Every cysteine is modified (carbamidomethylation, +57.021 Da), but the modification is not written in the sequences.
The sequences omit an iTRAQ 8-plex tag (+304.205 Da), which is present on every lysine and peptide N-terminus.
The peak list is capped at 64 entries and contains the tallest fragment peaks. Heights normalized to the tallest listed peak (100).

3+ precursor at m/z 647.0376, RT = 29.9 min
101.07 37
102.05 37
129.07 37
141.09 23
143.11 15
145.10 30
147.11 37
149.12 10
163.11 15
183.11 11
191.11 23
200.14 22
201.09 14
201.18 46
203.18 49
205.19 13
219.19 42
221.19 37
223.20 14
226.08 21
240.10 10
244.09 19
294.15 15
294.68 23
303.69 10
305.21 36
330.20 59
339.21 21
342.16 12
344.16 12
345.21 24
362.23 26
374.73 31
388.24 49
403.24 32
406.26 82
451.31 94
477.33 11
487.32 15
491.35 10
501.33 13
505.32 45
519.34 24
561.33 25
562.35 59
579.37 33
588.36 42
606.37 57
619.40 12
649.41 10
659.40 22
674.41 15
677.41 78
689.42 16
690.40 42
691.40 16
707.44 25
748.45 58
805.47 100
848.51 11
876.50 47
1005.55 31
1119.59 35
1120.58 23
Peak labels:
451.31 y1
579.37 y2
707.44 y3
406.26 b1
505.32 b2
606.37 b3
677.41 b4
748.45 b5
805.47 b6
876.50 b7
1005.55 b8
1119.59 b9
562.35 y2-NH3
689.42 y3-H2O
690.40 y3-NH3
487.32 b2-H2O
588.36 b3-H2O
659.40 b4-H2O
477.33 a2
649.41 a4
848.51 a7
129.07 int AG
201.09 int AE
226.08 int EN-H2O
244.09 int EN
101.07 imm Q
102.05 imm E
Candidate: TVTAAGAENIQQK 0.99
Chemical formula: C69[13C]14H143N23[15N]2O27; Calculated monoisotopic mass: 1938.0996 Da; Mass error: -4.4 ppm; Share of listed intensity explained: 55%; Bonds covered: 12 of 12; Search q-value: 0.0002; Order taken from the database: none

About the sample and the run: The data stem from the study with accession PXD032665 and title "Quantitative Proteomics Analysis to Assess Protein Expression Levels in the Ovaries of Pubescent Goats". Organism(s): Capra hircus. Experimental condition: strain: Anhui white goat; material: ovary; itraq mix: prepubertal and pubertal ovaries. Digestion of the proteins employed trypsin. The spectra were recorded on Q Exactive HF.